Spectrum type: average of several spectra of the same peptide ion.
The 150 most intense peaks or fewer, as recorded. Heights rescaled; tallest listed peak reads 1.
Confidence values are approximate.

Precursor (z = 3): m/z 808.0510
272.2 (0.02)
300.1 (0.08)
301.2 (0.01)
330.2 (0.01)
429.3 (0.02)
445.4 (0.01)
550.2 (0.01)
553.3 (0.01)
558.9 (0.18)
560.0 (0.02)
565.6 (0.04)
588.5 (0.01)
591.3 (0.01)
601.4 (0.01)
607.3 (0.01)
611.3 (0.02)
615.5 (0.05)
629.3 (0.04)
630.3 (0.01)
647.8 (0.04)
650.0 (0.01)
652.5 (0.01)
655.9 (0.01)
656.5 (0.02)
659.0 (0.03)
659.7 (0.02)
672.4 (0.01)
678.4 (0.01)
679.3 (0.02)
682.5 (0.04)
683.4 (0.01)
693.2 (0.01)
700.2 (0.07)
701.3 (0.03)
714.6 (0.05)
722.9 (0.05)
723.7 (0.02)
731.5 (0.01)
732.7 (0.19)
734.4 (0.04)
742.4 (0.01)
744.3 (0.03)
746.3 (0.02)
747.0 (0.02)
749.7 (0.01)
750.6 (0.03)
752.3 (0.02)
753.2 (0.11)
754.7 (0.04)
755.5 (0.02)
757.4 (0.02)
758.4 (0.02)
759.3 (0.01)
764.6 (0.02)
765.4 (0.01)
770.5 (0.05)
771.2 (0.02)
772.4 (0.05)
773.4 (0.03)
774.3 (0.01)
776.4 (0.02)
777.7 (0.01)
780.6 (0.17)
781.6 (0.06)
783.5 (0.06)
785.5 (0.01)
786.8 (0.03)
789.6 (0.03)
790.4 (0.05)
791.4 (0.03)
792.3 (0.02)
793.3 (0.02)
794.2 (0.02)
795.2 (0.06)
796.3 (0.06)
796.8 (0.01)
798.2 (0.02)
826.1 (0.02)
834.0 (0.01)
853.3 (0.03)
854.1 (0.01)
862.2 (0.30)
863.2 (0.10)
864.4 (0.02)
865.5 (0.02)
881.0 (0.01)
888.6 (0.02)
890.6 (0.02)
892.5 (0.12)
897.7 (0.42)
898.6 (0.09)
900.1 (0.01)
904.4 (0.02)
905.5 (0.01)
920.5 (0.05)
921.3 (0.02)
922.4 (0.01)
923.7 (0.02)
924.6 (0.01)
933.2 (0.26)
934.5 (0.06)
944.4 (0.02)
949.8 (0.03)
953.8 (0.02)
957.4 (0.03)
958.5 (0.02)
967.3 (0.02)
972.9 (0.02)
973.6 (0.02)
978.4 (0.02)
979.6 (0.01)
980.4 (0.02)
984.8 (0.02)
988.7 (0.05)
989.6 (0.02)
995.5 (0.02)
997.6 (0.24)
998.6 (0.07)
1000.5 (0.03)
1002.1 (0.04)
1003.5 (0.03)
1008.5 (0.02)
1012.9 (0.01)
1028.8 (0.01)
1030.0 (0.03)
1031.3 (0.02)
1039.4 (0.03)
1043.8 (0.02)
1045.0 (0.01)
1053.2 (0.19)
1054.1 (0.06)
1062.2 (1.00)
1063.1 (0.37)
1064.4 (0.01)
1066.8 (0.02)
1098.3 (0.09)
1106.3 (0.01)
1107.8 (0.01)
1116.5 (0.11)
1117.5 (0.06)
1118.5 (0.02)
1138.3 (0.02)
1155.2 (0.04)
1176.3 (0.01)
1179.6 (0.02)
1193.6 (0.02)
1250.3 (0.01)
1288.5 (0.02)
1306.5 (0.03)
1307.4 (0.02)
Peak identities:
m/z 1116.5: y9
m/z 558.9: y9 2+
m/z 722.9: y12 2+ +QSL
m/z 780.6: y13 2+ +D
m/z 862.2: y14 2+ +Y
m/z 897.7: y15 2+ +A
m/z 933.2: y16 2+ +A
m/z 997.6: y17 2+ +E
m/z 1062.2: y18 2+ +E
m/z 300.1: b2 +LW
m/z 629.3: b5 +EEA
m/z 700.2: b6 +A
m/z 1306.5: b11
m/z 1098.3: y9-H2O
m/z 1053.2: y18-H2O 2+
m/z 630.3: b5 M+1
m/z 701.3: b6 M+1
m/z 1117.5: y9 M+1
m/z 1307.4: b11 M+1
Candidates:
#1 LWEEAAYDQSLPDFTHIQMK (confidence 99%)
Mods: none
Theoretical neutral mass: 2421.1311 Da
Cleavages seen: 8 of 19
From protein: Barttin (Bsnd, Q8R2H3)
Taxon: Rattus norvegicus
Residues whose order the peaks leave open: L1-W2, Q9-L11, P12-K20

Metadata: The sample comes from Rattus norvegicus. Method used for fragmentation: CID. Fragment tolerance: 0.5 m/z.